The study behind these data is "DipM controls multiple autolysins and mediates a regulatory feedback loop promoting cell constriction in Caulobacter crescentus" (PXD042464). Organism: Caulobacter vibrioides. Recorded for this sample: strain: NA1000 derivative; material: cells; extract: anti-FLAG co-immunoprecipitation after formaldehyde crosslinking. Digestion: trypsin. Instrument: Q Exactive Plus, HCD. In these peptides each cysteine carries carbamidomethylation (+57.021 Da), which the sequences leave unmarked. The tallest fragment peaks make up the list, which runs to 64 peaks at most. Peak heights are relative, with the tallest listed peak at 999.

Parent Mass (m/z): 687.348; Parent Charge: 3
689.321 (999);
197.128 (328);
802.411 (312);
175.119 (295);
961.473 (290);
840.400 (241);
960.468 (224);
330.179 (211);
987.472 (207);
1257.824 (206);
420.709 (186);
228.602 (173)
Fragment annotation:
175.119  y1
197.128  internal PV
689.321  y6
802.411  y7
840.400  b8
960.468  y9
987.472  b9
Assignment: EGDQTPVLFLSALGEVNDR (90%)
Mods: none; Chemical formula: C89H142N24O32; Matched intensity: 71%; Backbone bonds with an ion: 6 of 18; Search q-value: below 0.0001; From protein: Two-component response regulator (CCNA_02845, A0A0H3CD88); Protein's organism: Caulobacter vibrioides; Neutral mass: 2059.022 Da; Residues whose order the peaks leave open: E1-L8, S11-A12, G14-D18